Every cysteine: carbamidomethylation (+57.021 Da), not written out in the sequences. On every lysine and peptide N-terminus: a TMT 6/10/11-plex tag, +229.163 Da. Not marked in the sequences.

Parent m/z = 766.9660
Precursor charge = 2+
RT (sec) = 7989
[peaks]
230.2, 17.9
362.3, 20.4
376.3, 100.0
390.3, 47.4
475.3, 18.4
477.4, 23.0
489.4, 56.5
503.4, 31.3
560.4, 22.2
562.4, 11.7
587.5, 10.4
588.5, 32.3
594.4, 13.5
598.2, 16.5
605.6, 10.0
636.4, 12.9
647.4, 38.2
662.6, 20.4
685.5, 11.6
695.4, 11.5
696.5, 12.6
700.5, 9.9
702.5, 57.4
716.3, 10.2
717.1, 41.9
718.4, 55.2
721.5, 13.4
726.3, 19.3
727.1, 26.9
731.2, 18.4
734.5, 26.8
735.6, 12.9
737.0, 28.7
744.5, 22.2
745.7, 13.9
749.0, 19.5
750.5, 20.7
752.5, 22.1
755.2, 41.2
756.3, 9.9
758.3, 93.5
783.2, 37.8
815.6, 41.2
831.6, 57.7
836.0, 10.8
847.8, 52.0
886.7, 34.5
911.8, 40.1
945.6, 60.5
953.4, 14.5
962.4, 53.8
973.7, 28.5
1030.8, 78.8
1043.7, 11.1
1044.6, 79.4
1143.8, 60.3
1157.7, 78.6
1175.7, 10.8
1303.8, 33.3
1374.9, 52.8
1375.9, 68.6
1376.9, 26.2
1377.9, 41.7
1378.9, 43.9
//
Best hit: CLGSALNVIK (prob. 99%)
Formula: C62[13C]8H123N15[15N]2O18S
Monoisotopic mass: 1531.9162 Da
Intensity explained: 53%
Bonds covered: 9 of 9
Protein match: Synergin gamma (SYNRG, Q9UMZ2)
Position in protein: 1134-1143
Taxon: Homo sapiens
Measured neutral mass: 1531.917 Da
Order not shown by the fragments: none
Peak annotations: 376.3 y1 | 758.3 parent-H2O++ | 1044.6 b8 | 1030.8 y8 | 1157.7 b9 | 945.6 b7 | 1143.8 y9 | 831.6 b6 | 702.5 y4 | 489.4 y2 | 718.4 b5 | 390.3 b1 | 815.6 y5 | 647.4 b4 | 886.7 y6 | 588.5 y3 | 503.4 b2 | 973.7 y7 | 560.4 b3 | 362.3 a1 | 475.3 a2 | 685.5 y4-NH3 | 700.5 b5-H2O

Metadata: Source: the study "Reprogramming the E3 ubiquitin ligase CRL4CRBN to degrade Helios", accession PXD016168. The sample was taken from Homo sapiens. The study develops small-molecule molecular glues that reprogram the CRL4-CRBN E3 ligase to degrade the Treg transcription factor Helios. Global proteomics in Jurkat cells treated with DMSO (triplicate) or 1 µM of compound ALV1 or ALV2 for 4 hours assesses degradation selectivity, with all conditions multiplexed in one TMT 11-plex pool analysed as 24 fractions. Sample conditions: run type: fraction series; strain: Jurkat; material: cells; health: T-cell acute lymphoblastic leukemia cell line; time: 4 hours; tmt channels: vehicle (DMSO) x3, ALV1 1 µM, ALV2 1 µM; fraction: 17. The protease used was trypsin. Which instrument and fragmentation? Orbitrap Fusion Lumos and CID. Fragments were measured at unit resolution, so match them within 0.5 m/z.